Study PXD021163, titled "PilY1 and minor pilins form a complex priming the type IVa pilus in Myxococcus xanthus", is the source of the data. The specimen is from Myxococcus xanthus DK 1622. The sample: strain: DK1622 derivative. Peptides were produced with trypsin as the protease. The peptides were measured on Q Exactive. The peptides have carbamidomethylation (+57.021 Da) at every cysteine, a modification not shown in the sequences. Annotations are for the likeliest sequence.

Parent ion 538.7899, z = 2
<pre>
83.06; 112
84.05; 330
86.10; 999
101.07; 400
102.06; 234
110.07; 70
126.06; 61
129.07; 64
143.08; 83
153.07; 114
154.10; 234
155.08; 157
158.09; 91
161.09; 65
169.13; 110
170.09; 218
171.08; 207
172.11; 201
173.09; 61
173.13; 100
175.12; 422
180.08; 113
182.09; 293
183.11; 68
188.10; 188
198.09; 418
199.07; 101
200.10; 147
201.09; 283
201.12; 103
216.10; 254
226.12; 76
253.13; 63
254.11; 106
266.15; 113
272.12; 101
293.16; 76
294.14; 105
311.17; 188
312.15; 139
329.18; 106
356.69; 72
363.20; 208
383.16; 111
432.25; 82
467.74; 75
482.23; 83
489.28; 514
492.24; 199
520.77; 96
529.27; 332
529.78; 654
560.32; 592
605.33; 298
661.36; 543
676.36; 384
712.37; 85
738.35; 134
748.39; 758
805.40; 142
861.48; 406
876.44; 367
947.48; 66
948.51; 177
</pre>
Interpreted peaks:
175.12  y1
432.25  y4
489.28  y5
560.32  y6
661.36  y7
748.39  y8
861.48  y9
948.51  y10
216.10  b2
329.18  b3
158.09  y1-NH3
198.09  b2-H2O
199.07  b2-NH3
311.17  b3-H2O
312.15  b3-NH3
101.07  a1
188.10  a2
529.78  precursor-H2O^2
129.07  AG internal
155.08  TA-H2O internal
173.09  TA internal
173.13  SL-CO internal
183.11  SL-H2O internal
201.12  SL internal
84.05  imm Q-NH3
86.10  imm L/I
Proposed peptide: QSLSTAGGTVR
Confidence: 99%
PTMs: none; Chemical formula: C43H77N15O17; Precursor error: +2.8 ppm; Protein match: Polyketide synthase type I (MXAN_4300, Q1D4E8); Position in protein: 871-881; Residues the ladder does not order: G8-V10